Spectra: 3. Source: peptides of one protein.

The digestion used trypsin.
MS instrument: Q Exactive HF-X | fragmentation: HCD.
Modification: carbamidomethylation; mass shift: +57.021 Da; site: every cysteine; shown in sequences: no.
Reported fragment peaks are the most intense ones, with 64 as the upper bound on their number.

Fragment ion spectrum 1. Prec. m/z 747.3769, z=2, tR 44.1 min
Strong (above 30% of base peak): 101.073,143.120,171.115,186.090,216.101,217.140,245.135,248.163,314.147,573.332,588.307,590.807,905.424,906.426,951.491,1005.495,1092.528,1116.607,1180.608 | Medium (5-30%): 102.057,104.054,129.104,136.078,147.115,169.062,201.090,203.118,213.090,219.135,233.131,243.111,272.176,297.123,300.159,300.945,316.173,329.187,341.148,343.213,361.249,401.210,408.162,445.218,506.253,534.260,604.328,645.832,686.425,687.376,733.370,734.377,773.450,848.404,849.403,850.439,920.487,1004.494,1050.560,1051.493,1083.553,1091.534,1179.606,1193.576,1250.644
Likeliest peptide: ANQPYM[Oxidation]SLPDITK 99%
Annotated peaks:
mz,ion
101.073,imm Q
104.054,imm M
129.104,y1-H2O
136.078,imm Y
147.115,y1
169.062,b2-NH3
186.090,b2
248.163,y2
297.123,b3-NH3
314.147,b3
361.249,y3
408.162,internal PYM[Oxidation]
445.218,internal M[Oxidation]SLP
573.332,y5
590.807,y10(2+)
645.832,y11-H2O(2+)
773.450,y7
920.487,y8
1083.553,y9
1116.607,y10-CH4SO
1180.608,y10
Probably co-isolated: GLETSVGDEGGFAPR (2+, m/z 746.37): b2 171.115, y2 272.176, b3 300.159, y3 343.213, b4 401.210, y6 604.328, y7 733.370, y8 848.404, y9 905.424, y10 1004.494

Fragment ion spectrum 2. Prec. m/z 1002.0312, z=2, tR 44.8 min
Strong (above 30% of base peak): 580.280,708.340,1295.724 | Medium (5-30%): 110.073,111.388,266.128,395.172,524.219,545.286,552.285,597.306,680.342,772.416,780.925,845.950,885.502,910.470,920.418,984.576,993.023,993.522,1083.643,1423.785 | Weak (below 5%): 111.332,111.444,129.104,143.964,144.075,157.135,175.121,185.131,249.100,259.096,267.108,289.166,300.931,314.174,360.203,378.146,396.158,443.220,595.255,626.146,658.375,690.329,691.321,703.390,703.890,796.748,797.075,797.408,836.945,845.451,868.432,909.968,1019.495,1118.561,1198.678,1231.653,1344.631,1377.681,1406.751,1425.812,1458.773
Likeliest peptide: AIEEHQPDVVLNIGQAGGR 99%
Annotated peaks:
mz,ion
110.073,imm H
157.135,a2
175.121,y1
185.131,b2
259.096,internal EE
266.128,internal HQ
289.166,y3
314.174,b3
360.203,y4
378.146,internal EEH-H2O
395.172,internal EHQ
396.158,internal EEH
443.220,b4
524.219,internal EEHQ
545.286,y6
552.285,a5
580.280,b5
658.375,y7
680.342,a6
690.329,b6-H2O
691.321,b6-NH3
703.390,y14-H2O(2+)
703.890,y14-NH3(2+)
708.340,b6
772.416,y8
780.925,y15(2+)
845.451,y16(2+)
845.950,y16(2+) iso1
885.502,y9
909.968,y17(2+)
910.470,y17(2+) iso1
920.418,b8
984.576,y10
993.023,precursor-H2O(2+)
993.522,precursor-NH3(2+)
1019.495,b9
1083.643,y11
1118.561,b10
1198.678,y12
1231.653,b11
1295.724,y13
1406.751,y14-NH3
1423.785,y14
1458.773,b13

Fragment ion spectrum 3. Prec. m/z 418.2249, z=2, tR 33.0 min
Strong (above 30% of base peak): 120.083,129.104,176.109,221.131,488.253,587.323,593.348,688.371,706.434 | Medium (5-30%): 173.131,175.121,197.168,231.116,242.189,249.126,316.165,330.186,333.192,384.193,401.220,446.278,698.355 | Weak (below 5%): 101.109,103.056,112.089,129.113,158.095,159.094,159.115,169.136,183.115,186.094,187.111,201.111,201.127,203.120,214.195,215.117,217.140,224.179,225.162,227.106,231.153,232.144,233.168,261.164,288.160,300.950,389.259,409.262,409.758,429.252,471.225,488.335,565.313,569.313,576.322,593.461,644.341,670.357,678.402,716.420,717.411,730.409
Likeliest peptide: FTVSPER 99%
Annotated peaks:
mz,ion
112.089,imm R-NH3
120.083,imm F
158.095,y1-NH3
159.115,internal VS-CO
173.131,internal TV-CO
175.121,y1
183.115,internal TV-H2O
187.111,internal VS
201.127,internal TV
221.131,a2
227.106,internal PE
231.116,b2-H2O
249.126,b2
288.160,internal TVS
330.186,b3-H2O
384.193,y3-NH3
401.220,y3
471.225,y4-NH3
488.253,y4
569.313,y5-H2O
587.323,y5
670.357,y6-H2O
688.371,y6

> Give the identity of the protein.
Pyrrolidone-carboxylate peptidase (pcp, A0AAW9JSJ0, Carnobacterium maltaromaticum).

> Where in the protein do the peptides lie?
AIEEHQPDVVLNIGQAGGR (54-72), FTVSPER (73-79), ANQPYMSLPDITK (177-189).

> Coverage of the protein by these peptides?
Out of 215 residues, 39; that is 18%.